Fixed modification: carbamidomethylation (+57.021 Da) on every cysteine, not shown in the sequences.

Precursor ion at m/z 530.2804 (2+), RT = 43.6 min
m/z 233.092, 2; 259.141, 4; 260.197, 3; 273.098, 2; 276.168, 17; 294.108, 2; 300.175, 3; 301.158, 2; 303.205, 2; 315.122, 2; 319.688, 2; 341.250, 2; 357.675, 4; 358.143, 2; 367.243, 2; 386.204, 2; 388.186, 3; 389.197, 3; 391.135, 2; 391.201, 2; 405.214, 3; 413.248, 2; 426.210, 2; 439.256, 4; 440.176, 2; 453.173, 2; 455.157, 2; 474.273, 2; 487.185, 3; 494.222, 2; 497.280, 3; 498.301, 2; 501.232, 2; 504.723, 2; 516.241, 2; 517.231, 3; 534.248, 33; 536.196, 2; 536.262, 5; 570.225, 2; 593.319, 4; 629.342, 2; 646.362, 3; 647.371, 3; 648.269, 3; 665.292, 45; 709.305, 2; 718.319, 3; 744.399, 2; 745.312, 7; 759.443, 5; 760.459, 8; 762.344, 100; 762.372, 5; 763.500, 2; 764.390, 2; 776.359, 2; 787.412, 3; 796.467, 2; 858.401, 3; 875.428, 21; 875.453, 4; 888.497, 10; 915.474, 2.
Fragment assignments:
y2 +TR	276.168
y3 +E	405.214
y4 +E	534.248
y5 +M	665.292
y6 +P	762.344
y7 +L	875.428
y2-NH3	259.141
y3-NH3	388.186
y4-H2O	516.241
y4-NH3	517.231
y5-NH3	648.269
y6-NH3	745.312
y7-NH3	858.401
int(PME)	358.143
int(PMEE)	487.185
Sequences that fit:
1) ALLPMEETR - 99%
Explained intensity: 65%
Cleavages seen: 6 of 8

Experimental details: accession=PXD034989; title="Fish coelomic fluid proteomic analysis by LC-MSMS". The sample was digested using trypsin. Run on timsTOF Pro.